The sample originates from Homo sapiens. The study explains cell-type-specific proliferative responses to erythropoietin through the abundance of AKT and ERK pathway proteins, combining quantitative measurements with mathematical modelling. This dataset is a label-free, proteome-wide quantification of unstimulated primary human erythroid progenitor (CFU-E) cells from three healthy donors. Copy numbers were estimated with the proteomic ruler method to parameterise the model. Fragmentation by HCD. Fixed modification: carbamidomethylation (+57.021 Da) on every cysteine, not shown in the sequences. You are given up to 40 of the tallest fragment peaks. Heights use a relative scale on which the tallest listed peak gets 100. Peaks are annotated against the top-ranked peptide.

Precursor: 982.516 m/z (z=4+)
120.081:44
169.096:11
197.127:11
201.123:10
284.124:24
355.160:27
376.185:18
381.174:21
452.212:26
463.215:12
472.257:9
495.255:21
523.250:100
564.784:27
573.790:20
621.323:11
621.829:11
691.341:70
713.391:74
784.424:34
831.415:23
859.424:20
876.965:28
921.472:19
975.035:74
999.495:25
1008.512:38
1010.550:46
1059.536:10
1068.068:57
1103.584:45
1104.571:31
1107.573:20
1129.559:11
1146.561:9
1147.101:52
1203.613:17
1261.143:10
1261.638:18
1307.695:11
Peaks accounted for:
| m/z | ion |
|---|---|
| 120.08 | immonium F |
| 169.10 | b2 |
| 197.13 | int(PV) |
| 201.12 | int(SI) |
| 284.12 | int(APD) |
| 355.16 | int(APDA) |
| 376.19 | int(LFD) |
| 381.17 | b4 |
| 452.21 | b5 |
| 463.22 | int(SLFD) |
| 495.26 | a6 |
| 523.25 | b6 |
| 691.34 | b8 |
| 713.39 | y7 |
| 784.42 | y8 |
| 859.42 | b10 |
| 876.97 | y17^2 |
| 921.47 | y9 |
| 975.04 | y19^2 |
| 1008.51 | y10 |
| 1010.55 | y20^2 |
| 1059.54 | b12 |
| 1068.07 | y21^2 |
| 1103.58 | y22^2 |
| 1107.57 | y11 |
| 1146.56 | b13 |
| 1147.10 | y23^2 |
| 1203.61 | y24^2 |
| 1261.14 | y25^2 |
| 1261.64 | y25^2 iso1 |
| 1307.70 | y13 |
Candidate: PAPDAAPAPASISLFDLSADAPVFQGLSLVSHAPGEALAR (99%)
Mods: none
Elemental formula: C177H276N46O55
Matched intensity: 85%
Bonds covered: 22 of 39
Protein: tRNA endonuclease ANKZF1 (ANKZF1, Q9H8Y5)
Organism: Homo sapiens
Measured neutral mass: 3926.035 Da
Residues whose order the peaks leave open: P1-A2, P3-D4, P7-A8, P9-A10, S11-I12, L14-F15, P22-V23, F24-L27, S28-L29, P34-R40